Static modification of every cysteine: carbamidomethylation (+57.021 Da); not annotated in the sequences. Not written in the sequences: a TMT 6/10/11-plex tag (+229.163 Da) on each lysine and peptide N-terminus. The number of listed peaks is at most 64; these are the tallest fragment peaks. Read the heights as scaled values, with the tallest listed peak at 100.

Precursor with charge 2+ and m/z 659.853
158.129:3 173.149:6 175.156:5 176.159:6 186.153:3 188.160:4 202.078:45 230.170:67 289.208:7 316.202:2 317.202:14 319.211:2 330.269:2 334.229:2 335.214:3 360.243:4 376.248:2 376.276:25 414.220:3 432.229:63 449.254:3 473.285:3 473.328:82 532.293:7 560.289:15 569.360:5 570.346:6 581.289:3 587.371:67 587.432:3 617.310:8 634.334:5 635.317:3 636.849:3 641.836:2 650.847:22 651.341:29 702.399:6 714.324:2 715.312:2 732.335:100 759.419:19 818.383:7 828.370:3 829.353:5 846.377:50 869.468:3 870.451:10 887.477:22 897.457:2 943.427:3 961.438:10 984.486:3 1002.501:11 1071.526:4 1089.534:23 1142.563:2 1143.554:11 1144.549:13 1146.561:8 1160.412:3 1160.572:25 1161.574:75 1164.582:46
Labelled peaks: 732.335 [b5], 473.328 [y2], 587.371 [y3], 230.170 [intact tag], 432.229 [b2], 846.377 [b6], 651.341 [prec-NH3²⁺], 376.276 [y1], 887.477 [y6], 650.847 [prec-H2O²⁺], 759.419 [y5], 560.289 [b3], 317.202 [b1], 1002.501 [y7], 870.451 [y6-NH3], 617.310 [b4], 532.293 [a3], 818.383 [a6], 289.208 [a1], 570.346 [y3-NH3], 702.399 [y4], 569.360 [y3-H2O], 829.353 [b6-NH3], 984.486 [y7-H2O], 943.427 [b7], 414.220 [b2-H2O], 828.370 [b6-H2O], 869.468 [y6-H2O], 714.324 [b5-H2O], 715.312 [b5-NH3]
Sequences that fit: {"SDQGDNPK": "99%"}
Modifications: only the fixed ones
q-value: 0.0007
Neutral mass: 1317.691 Da
Order taken from the database: none

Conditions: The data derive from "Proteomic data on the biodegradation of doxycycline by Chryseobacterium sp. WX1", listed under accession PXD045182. The sample comes from Chryseobacterium sp. P567. Sample conditions: strain: WX1; material: cells; time: 24 h; medium: doxycycline degradation medium. Proteolysis was carried out with trypsin. Note that the data were acquired on Orbitrap Exploris 480 with HCD fragmentation.